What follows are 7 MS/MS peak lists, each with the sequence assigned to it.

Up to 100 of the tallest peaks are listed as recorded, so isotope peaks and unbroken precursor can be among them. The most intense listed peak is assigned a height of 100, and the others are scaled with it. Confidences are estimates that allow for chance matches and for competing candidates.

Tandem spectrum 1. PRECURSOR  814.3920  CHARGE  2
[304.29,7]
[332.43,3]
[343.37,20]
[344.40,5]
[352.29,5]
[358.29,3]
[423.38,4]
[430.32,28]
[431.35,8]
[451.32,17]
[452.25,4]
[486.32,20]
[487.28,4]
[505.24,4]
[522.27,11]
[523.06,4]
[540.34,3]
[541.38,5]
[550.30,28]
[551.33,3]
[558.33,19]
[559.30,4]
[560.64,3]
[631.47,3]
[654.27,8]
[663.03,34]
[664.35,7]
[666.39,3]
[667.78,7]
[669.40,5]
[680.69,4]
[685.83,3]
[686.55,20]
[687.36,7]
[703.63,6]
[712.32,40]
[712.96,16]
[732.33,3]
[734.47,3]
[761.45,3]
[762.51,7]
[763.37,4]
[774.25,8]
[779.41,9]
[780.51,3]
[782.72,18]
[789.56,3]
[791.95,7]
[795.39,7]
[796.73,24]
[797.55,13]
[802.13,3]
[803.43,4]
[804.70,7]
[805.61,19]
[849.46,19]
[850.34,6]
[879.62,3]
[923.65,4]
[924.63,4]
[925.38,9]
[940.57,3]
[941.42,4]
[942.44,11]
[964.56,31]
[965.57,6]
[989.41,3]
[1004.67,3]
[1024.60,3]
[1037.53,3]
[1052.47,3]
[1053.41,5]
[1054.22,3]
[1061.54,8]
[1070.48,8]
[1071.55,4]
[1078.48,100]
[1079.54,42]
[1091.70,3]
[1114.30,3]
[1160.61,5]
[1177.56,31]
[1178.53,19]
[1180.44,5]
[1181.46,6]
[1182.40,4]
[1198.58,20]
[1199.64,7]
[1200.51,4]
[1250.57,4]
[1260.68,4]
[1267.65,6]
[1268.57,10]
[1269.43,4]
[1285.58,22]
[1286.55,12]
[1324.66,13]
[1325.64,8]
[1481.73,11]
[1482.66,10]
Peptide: GFVM[Oxidation]VNDYQQSPVK 0.99
Assigned peaks:
304.29	b3
343.37	y3
430.32	y4
431.35	y4 M+1
451.32	b4
452.25	b4 M+1
522.27	a5
541.38	y5-NH3
550.30	b5
551.33	b5 M+1
558.33	y5
559.30	y5 M+1
663.03	y11++
664.35	b6
669.40	y6-NH3
686.55	y6
687.36	y6 M+1
712.32	y12++
761.45	b7-H2O
779.41	b7
780.51	b7 M+1
805.61	prec-H2O++
849.46	y7
850.34	y7 M+1
925.38	b8-NH3
942.44	b8
964.56	y8
965.57	y8 M+1
1052.47	b9-H2O
1053.41	b9-NH3
1054.22	b9-NH3 M+1
1061.54	y9-NH3
1070.48	b9
1071.55	b9 M+1
1078.48	y9
1079.54	y9 M+1
1160.61	y10-NH3
1177.56	y10
1178.53	y10 M+1
1181.46	b10-NH3
1182.40	b10-NH3 M+1
1198.58	b10
1199.64	b10 M+1
1267.65	b11-H2O
1268.57	b11-NH3
1269.43	b11-NH3 M+1
1285.58	b11
1286.55	b11 M+1
1324.66	y11
1325.64	y11 M+1
1481.73	b13
1482.66	b13 M+1

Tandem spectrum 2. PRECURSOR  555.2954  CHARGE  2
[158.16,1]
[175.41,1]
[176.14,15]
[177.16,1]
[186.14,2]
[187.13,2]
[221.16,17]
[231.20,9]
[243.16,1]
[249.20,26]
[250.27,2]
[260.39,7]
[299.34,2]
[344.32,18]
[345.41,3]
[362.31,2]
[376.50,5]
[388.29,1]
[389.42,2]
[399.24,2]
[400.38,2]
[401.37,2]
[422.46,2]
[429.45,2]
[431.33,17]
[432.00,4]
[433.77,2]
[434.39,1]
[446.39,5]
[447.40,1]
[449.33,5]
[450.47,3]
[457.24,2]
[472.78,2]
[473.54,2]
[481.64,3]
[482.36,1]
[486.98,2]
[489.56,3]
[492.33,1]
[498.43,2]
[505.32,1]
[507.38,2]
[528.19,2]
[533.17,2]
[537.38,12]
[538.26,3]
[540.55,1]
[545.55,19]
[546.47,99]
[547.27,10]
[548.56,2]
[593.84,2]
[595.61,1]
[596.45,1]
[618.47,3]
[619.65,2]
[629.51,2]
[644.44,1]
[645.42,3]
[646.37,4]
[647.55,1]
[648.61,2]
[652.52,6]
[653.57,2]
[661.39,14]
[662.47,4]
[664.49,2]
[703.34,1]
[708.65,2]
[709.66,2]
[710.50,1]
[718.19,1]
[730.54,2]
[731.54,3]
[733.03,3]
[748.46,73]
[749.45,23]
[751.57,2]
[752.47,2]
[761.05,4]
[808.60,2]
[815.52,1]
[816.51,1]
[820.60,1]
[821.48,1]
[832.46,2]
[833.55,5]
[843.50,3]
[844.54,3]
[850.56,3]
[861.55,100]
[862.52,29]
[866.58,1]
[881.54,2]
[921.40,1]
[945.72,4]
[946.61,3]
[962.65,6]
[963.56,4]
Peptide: FTISNTGELK 0.99
Assigned peaks:
221.16	a2
231.20	b2-H2O
249.20	b2
260.39	y2
344.32	b3-H2O
362.31	b3
431.33	b4-H2O
446.39	y4
447.40	y4 M+1
449.33	b4
546.47	prec-H2O++
646.37	b6-H2O
647.55	b6-H2O M+1
661.39	y6
662.47	y6 M+1
748.46	y7
749.45	y7 M+1
843.50	y8-H2O
844.54	y8-NH3
850.56	b8
861.55	y8
862.52	y8 M+1
962.65	y9
963.56	b9

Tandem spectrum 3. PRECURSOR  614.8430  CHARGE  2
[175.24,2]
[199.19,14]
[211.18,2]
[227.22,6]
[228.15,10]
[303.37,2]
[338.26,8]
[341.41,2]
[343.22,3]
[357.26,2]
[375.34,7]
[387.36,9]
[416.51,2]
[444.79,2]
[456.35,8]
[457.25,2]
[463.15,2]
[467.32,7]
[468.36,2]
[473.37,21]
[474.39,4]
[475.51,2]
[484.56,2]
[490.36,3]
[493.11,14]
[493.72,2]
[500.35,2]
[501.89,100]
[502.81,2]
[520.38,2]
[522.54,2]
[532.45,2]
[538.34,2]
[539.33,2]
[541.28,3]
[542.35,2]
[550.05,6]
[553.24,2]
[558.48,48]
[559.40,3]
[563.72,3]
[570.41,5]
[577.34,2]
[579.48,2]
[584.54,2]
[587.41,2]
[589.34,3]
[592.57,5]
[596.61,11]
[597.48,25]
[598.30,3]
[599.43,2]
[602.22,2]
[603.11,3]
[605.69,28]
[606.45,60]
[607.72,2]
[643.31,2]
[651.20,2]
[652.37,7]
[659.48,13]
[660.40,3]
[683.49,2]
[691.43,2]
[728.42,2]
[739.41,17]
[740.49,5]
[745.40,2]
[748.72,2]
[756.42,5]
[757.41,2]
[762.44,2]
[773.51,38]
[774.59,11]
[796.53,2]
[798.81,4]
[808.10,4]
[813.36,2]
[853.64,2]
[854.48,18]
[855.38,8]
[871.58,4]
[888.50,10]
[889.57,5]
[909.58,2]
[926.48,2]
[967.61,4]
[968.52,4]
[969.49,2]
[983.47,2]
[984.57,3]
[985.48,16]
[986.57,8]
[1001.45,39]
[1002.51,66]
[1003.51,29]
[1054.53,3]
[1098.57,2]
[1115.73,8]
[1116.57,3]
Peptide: IINDNWGLKR 0.99
Assigned peaks:
199.19	a2
227.22	b2
303.37	y2
341.41	b3
387.36	y6++
473.37	y4
474.39	y4 M+1
501.89	y8++
558.48	y9++
570.41	b5
605.69	prec-H2O++
659.48	y5
660.40	y5 M+1
728.42	a6
739.41	b6-NH3
740.49	b6-NH3 M+1
756.42	b6
757.41	b6 M+1
773.51	y6
774.59	y6 M+1
813.36	b7
871.58	y7-NH3
888.50	y7
889.57	y7 M+1
926.48	b8
984.57	y8-H2O
985.48	y8-NH3
986.57	y8-NH3 M+1
1002.51	y8
1003.51	y8 M+1
1054.53	b9
1098.57	y9-NH3
1115.73	y9
1116.57	y9 M+1

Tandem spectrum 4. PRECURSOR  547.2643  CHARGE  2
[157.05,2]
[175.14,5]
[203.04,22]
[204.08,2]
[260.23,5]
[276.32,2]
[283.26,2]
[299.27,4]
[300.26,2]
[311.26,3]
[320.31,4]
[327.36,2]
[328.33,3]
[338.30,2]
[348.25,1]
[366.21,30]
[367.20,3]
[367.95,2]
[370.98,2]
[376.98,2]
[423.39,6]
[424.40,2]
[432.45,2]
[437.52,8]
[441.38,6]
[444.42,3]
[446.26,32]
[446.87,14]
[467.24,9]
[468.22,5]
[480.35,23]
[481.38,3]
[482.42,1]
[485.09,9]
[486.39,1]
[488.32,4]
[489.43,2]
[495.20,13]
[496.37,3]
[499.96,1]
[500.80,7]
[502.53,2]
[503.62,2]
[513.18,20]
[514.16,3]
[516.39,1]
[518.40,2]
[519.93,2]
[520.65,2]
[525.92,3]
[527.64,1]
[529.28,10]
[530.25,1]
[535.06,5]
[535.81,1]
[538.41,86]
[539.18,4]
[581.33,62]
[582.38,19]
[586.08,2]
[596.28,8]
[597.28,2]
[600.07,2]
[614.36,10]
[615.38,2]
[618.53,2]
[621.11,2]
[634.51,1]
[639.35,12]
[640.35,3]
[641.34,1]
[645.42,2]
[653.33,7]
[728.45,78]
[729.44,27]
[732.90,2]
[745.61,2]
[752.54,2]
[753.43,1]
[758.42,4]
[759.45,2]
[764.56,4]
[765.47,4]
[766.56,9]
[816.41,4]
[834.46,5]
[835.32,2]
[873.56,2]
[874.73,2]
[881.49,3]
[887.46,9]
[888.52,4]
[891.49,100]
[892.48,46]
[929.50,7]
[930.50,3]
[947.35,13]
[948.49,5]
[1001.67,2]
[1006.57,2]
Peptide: SDYFTGYIK 0.99
Assigned peaks:
175.14	a2
203.04	b2
260.23	y2
366.21	b3
367.20	b3 M+1
423.39	y3
424.40	y3 M+1
446.26	y7++
480.35	y4
481.38	y4 M+1
495.20	b4-H2O
496.37	b4-H2O M+1
513.18	b4
514.16	b4 M+1
538.41	prec-H2O++
581.33	y5
582.38	y5 M+1
596.28	b5-H2O
597.28	b5-H2O M+1
614.36	b5
615.38	b5 M+1
653.33	b6-H2O
728.45	y6
729.44	y6 M+1
816.41	b7-H2O
834.46	b7
835.32	b7 M+1
873.56	y7-H2O
891.49	y7
892.48	y7 M+1
929.50	b8-H2O
930.50	b8-H2O M+1
947.35	b8
948.49	b8 M+1
1006.57	y8

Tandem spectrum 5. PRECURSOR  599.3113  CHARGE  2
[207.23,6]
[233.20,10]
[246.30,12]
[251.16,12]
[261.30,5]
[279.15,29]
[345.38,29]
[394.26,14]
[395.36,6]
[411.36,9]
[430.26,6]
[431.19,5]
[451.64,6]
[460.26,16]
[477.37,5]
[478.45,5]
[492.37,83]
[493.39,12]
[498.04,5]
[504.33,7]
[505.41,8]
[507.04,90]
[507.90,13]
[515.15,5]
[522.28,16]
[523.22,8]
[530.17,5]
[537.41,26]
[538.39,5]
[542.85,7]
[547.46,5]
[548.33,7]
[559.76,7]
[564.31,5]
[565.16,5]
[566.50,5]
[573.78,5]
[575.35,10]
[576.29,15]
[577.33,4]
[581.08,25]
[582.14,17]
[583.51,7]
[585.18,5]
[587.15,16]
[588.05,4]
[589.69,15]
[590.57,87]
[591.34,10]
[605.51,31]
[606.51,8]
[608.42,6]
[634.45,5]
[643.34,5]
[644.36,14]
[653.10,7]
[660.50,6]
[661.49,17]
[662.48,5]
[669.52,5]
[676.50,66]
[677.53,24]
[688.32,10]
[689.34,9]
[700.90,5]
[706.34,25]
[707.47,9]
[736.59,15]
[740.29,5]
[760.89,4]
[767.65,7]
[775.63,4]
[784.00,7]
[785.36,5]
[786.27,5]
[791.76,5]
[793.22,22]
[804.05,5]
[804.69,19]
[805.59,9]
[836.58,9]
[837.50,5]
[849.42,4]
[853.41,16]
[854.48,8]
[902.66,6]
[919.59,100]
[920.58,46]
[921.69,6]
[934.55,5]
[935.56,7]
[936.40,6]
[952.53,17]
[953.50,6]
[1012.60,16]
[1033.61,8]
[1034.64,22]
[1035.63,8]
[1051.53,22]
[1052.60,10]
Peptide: YDDQALFVVK 0.99
Assigned peaks:
246.30	y2
251.16	a2
279.15	b2
345.38	y3
394.26	b3
460.26	y8++
492.37	y4
493.39	y4 M+1
504.33	b4-H2O
522.28	b4
523.22	b4 M+1
575.35	b5-H2O
576.29	b5-NH3
577.33	b5-NH3 M+1
590.57	prec-H2O++
605.51	y5
606.51	y5 M+1
676.50	y6
677.53	y6 M+1
688.32	b6-H2O
706.34	b6
707.47	b6 M+1
804.69	y7
805.59	y7 M+1
853.41	b7
854.48	b7 M+1
902.66	y8-NH3
919.59	y8
920.58	y8 M+1
934.55	b8-H2O
935.56	b8-NH3
952.53	b8
953.50	b8 M+1
1033.61	b9-H2O
1034.64	y9
1035.63	y9 M+1
1051.53	b9
1052.60	b9 M+1

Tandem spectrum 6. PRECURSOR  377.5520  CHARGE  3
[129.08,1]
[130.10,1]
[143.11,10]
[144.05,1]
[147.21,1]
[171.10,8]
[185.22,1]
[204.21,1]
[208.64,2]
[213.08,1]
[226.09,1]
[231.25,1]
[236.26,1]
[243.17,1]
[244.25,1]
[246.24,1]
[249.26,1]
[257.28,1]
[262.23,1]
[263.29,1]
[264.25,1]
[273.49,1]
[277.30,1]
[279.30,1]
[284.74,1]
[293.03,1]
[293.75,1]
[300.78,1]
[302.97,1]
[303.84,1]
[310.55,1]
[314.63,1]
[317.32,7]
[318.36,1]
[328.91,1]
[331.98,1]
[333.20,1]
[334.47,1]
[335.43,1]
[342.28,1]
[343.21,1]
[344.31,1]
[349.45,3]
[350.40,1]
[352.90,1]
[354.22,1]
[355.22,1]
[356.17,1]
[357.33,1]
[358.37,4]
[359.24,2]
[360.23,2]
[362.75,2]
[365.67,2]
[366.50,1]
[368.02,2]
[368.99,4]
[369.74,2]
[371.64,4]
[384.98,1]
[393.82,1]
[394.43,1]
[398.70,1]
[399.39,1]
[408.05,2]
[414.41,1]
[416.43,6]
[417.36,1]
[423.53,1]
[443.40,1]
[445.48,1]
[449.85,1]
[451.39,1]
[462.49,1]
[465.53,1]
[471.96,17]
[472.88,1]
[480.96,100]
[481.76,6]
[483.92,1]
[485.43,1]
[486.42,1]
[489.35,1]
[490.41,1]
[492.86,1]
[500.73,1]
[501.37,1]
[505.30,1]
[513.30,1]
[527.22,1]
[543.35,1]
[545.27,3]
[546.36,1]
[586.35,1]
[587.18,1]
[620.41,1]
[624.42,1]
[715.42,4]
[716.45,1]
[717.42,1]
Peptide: GIDKATEVAVK 0.99
Assigned peaks:
143.11	a2
171.10	b2
208.64	y4++
317.32	y3
349.45	b7-H2O++
358.37	b7++
371.64	prec-H2O+++
408.05	b8++
416.43	y4
417.36	y4 M+1
471.96	y9-H2O++
480.96	y9++
545.27	y5
546.36	y5 M+1
715.42	b7
716.45	b7 M+1

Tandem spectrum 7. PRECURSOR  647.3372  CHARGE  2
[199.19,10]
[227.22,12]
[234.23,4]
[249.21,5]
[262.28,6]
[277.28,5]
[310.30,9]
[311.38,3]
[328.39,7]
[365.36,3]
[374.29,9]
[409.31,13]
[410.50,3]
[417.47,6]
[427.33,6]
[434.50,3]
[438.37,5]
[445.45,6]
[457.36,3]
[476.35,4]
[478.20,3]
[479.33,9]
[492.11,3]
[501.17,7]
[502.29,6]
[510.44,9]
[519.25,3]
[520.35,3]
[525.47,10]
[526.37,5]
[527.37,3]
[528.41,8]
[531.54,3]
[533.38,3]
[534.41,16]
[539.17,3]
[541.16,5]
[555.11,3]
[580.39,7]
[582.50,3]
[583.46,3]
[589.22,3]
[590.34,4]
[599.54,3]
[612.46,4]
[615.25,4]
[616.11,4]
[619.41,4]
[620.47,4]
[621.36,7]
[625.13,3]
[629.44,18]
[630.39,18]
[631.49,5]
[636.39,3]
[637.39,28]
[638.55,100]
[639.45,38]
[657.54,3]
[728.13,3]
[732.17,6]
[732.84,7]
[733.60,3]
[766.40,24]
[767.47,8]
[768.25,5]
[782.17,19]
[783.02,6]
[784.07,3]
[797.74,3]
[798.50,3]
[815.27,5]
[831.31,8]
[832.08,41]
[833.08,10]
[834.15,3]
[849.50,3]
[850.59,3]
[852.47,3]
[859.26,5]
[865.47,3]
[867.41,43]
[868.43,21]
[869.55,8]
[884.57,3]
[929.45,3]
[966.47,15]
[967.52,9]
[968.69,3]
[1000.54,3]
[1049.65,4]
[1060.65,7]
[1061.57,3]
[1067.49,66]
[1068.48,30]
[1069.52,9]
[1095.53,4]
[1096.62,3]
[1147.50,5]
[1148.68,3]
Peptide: LITVTEGTNMSK 0.99
Assigned peaks:
199.19	a2
227.22	b2
234.23	y2
310.30	b3-H2O
328.39	b3
365.36	y3
409.31	b4-H2O
410.50	b4-H2O M+1
427.33	b4
479.33	y4
510.44	b5-H2O
525.47	y10-H2O++
528.41	b5
534.41	y10++
580.39	y5
619.41	y6-H2O
629.44	a6
637.39	y6
638.55	prec-H2O++
657.54	b6
766.40	y7
767.47	y7 M+1
849.50	y8-H2O
867.41	y8
868.43	y8 M+1
929.45	b9
966.47	y9
967.52	y9 M+1
1060.65	b10
1061.57	b10 M+1
1067.49	y10
1068.48	y10 M+1

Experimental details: Species listed for the study: Bathymodiolus thermophilus and Bathymodiolus azoricus. Experimental condition: material: gill tissue. Peptides were generated by digestion with trypsin. Fragment masses are of low resolution, good to about 0.5 m/z.